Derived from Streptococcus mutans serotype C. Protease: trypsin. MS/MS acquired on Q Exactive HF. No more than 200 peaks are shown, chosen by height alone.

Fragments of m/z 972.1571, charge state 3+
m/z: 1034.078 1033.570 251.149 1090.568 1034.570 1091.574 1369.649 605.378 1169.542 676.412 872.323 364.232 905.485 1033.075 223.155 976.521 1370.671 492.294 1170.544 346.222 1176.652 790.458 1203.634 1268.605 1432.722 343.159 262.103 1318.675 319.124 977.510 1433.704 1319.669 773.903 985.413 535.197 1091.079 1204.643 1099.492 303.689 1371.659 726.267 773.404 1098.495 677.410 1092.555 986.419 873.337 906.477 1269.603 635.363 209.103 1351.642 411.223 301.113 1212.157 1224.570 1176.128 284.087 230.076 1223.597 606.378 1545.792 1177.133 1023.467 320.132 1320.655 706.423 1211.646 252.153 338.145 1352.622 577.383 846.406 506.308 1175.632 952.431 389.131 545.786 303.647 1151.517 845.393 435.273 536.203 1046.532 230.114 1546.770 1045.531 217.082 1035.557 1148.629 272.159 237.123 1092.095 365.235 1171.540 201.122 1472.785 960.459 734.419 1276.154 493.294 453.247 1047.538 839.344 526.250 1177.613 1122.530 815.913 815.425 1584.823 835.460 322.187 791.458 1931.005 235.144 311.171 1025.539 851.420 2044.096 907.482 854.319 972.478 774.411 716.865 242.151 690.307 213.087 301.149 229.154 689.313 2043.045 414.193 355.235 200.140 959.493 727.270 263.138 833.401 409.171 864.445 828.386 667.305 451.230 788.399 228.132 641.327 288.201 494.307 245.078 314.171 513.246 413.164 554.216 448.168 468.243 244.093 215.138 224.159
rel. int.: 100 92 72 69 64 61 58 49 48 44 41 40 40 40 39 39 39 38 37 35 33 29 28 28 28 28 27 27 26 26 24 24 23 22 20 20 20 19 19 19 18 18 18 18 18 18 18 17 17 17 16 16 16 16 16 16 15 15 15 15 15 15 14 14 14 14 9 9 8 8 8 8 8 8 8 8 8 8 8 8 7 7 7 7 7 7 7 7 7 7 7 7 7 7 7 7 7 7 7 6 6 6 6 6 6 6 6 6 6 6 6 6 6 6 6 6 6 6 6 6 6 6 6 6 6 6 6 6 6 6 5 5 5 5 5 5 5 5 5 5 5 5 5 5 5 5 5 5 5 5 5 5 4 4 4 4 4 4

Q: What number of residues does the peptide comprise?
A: 28 residues long.

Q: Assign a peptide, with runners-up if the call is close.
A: HLIQLANDAGGLDNITVALIHAESEGDQ
Probability: 0.99

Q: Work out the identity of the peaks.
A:
- int(NI-CO), 200.14
- int(TV), 201.12
- int(HA), 209.10
- int(IT), 215.14
- int(ES), 217.08
- a2, 223.16
- a2 M+1, 224.16
- int(NI), 228.13
- int(ND), 230.08
- int(IQ), 242.15
- y2-H2O, 244.09
- y2-NH3, 245.08
- b2, 251.15
- b2 M+1, 252.15
- y2, 262.10
- int(TVA), 272.16
- y3-H2O, 301.11
- y3, 319.12
- int(IHA), 322.19
- int(HAE), 338.15
- int(LDN), 343.16
- b3-H2O, 346.22
- int(LIQ), 355.24
- b3, 364.23
- b3 M+1, 365.24
- int(SEGD), 389.13
- int(ALIH), 435.27
- y4, 448.17
- int(IHAE), 451.23
- b8^2+, 453.25
- b4, 492.29
- b4 M+1, 493.29
- y5, 535.20
- y5 M+1, 536.20
- b11^2+, 545.79
- a5, 577.38
- b5, 605.38
- b5 M+1, 606.38
- b6, 676.41
- b6 M+1, 677.41
- b14^2+, 716.87
- b15^2+, 773.40
- b15^2+ M+1, 773.90
- b15^2+ M+2, 774.41
- b7, 790.46
- b7 M+1, 791.46
- b16-NH3^2+, 815.43
- y8-H2O, 854.32
- b17-H2O^2+, 864.45
- y8, 872.32
- b8, 905.49
- b9-NH3, 959.49
- b9, 976.52
- y9, 985.41
- y9 M+1, 986.42
- b11, 1090.57
- b11 M+1, 1091.57
- y10, 1098.50
- y10 M+1, 1099.49
- y11-H2O, 1151.52
- y11, 1169.54
- y11 M+1, 1170.54
- y11 M+2, 1171.54
- b12, 1203.63
- b12 M+1, 1204.64
- y12, 1268.61
- y12 M+1, 1269.60
- b13, 1318.68
- b13 M+1, 1319.67
- y13-H2O, 1351.64
- y13-NH3, 1352.62
- y13, 1369.65
- b14, 1432.72
- b15, 1545.79

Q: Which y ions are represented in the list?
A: y2, y3, y4, y5, y8, y9, y10, y11, y12 and y13.